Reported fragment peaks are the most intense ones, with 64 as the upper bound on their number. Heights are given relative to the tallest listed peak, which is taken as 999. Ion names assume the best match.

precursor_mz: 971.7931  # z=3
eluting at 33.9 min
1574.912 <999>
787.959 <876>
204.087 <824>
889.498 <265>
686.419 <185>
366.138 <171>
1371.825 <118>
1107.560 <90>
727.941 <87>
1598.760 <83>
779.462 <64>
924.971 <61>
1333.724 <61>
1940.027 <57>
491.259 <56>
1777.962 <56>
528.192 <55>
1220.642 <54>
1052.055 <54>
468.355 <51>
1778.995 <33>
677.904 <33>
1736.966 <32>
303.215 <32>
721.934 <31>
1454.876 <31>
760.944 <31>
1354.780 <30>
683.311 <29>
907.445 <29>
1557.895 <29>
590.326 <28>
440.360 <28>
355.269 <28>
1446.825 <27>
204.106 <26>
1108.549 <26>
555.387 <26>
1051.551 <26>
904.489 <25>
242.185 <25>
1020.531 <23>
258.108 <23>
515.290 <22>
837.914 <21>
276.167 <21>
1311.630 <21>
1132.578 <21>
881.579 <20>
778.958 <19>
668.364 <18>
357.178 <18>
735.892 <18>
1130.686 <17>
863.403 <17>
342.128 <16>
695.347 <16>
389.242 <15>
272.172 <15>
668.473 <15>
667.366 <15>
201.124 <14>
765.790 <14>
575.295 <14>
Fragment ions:
* 201.124 = internal-LS
* 204.087 = HexNAc oxonium
* 242.185 = b_2
* 276.167 = y_2
* 355.269 = b_3
* 366.138 = HexHexNAc oxonium
* 440.360 = a_4
* 468.355 = b_4
* 491.259 = y_4
* 528.192 = Hex2HexNAc oxonium
* 555.387 = b_5
* 590.326 = y_5
* 668.473 = b_6
* 686.419 = Y0(2+)
* 787.959 = Y1(2+)
* 881.579 = b_8
* 889.498 = Y2(2+)
* 904.489 = y_8
* 1051.551 = Y4(2+)
* 1052.055 = Y4(2+)+i
* 1132.578 = Y5(2+)
* 1371.825 = Y0
* 1574.912 = Y1
* 1777.962 = Y2
* 1940.027 = Y3
Assignment: KLLLSIN[Glycan:HexNAc2Hex7]VTNTR with an M+1 precursor - 0.90
Modifications: an N-glycan of composition HexNAc2Hex7 on N7
Formula: C118H206N20O63
Share of listed intensity explained: 77%
Cleavages seen: 8 of 11
From protein: Integrin alpha-3 (ITGA3, P26006)
Protein positions: 650-661
Observed mass: 2912.357 Da (M+1 peak)
Order not shown by the fragments: K1-L2, T9-N10, T11-R12

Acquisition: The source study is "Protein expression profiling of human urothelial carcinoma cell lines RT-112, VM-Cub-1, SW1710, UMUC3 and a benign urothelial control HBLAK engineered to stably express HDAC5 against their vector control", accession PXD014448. Material from Homo sapiens was analysed. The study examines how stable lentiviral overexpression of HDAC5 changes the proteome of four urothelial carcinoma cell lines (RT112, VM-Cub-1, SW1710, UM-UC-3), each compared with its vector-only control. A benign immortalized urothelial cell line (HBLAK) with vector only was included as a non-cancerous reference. The sample: strain: VM-CUB-1; material: cultured cells; genotype: empty vector control; health: urothelial carcinoma; medium: DMEM GlutaMAX with 10% fetal calf serum. Protease for the digest: trypsin. Fragment spectra were generated by HCD and measured on Q Exactive.